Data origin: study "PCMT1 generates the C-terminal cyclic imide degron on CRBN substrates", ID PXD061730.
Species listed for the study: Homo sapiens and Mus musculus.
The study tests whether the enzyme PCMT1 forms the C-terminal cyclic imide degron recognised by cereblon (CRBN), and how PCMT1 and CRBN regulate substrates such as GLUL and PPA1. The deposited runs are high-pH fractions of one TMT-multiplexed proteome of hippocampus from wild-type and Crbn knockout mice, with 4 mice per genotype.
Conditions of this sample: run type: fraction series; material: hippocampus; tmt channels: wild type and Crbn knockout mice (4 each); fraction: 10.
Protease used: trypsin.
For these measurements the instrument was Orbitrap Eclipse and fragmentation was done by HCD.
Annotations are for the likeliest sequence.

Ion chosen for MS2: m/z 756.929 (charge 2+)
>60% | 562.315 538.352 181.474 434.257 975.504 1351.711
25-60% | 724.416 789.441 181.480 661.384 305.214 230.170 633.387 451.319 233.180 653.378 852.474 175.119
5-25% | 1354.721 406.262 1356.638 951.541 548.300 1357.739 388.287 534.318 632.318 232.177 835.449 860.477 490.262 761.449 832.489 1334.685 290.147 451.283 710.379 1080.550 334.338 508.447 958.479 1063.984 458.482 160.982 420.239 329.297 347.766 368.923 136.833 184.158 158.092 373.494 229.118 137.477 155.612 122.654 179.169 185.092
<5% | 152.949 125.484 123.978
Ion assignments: 562.32 [b2] | 538.35 [y2] | 434.26 [b1] | 975.50 [b6] | 724.42 [y4] | 789.44 [b4] | 661.38 [b3] | 305.21 [intact tag] | 633.39 [a3] | 451.32 [y1] | 653.38 [y3] | 852.47 [y5] | 406.26 [a1] | 951.54 [y6] | 534.32 [a2] | 835.45 [y5-NH3] | 860.48 [b5] | 761.45 [a4] | 832.49 [a5] | 958.48 [b6-NH3]
Assignment: [TMTpro]-EQVQADSK[TMTpro]
Probability correct: 99%
Chemical formula: C52[13C]14H111N13[15N]4O22
Monoisotopic mass: 1511.8441 Da
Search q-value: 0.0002
Protein: Syntaxin-binding protein 4 (Stxbp4, Q9WV89)
Protein's organism: Mus musculus
Residues whose order the peaks leave open: none